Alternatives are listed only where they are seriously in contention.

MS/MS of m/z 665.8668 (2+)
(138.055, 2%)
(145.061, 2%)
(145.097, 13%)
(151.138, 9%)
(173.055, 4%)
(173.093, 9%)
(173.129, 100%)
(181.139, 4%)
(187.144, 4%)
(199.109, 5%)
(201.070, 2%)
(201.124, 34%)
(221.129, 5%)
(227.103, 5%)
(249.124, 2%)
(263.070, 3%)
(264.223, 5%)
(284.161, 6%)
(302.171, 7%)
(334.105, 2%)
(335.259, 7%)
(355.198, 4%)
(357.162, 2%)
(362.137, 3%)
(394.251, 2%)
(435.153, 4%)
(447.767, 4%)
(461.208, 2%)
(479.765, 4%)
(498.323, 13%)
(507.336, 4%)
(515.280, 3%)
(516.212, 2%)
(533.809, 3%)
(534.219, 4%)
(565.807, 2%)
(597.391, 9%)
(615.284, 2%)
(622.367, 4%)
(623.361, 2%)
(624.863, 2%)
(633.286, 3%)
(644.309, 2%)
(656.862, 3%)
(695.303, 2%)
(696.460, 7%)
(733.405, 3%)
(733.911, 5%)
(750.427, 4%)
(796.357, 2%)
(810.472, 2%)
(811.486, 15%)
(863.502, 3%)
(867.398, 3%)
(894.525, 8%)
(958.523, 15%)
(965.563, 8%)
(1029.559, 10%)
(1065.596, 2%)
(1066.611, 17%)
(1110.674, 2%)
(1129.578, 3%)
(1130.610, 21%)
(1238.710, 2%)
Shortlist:
  TVTAM[Oxidation]DVVYALK[Label:2H(4)], very high
PTMs: oxidation on M5 and a SILAC label on K12; Explained intensity: 79%; Backbone bonds with an ion: 10 of 11; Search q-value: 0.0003; Protein: Histone H4 (H4C1, P62805); Location: 81-92; Protein's organism: Homo sapiens; Precursor neutral mass: 1329.719 Da
Matched peaks: {"145.097": "int TA-CO", "151.138": "y1", "173.093": "int TA", "173.129": "a2", "201.124": "b2", "263.070": "int M[Oxidation]D", "264.223": "y2", "284.161": "b3-H2O", "302.171": "b3", "334.105": "int AM[Oxidation]D", "335.259": "y3", "355.198": "b4-H2O", "362.137": "int M[Oxidation]DV", "435.153": "int TAM[Oxidation]D", "447.767": "y8-CH4SO^2+", "461.208": "int M[Oxidation]DVV", "479.765": "y8^2+", "498.323": "y4", "515.280": "y9^2+", "533.809": "y10-CH4SO^2+", "565.807": "y10^2+", "597.391": "y5", "656.862": "p-H2O^2+", "696.460": "y6", "811.486": "y7", "894.525": "y8-CH4SO", "958.523": "y8", "965.563": "y9-CH4SO", "1029.559": "y9", "1066.611": "y10-CH4SO", "1130.610": "y10"}

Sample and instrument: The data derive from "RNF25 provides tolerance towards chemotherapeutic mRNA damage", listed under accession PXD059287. Sample from Homo sapiens. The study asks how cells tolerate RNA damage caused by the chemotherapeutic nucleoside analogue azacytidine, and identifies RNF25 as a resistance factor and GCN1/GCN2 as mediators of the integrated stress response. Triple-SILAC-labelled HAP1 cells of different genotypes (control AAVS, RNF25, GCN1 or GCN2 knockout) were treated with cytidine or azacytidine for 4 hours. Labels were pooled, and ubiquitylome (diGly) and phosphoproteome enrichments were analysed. Experimental condition: strain: HAP1; material: cells; dose: 5 µM; time: 4 hours; extract: diGly (ubiquitin remnant) peptide enrichment. Digested with trypsin. Fragmentation by HCD; spectra measured on Q Exactive Plus.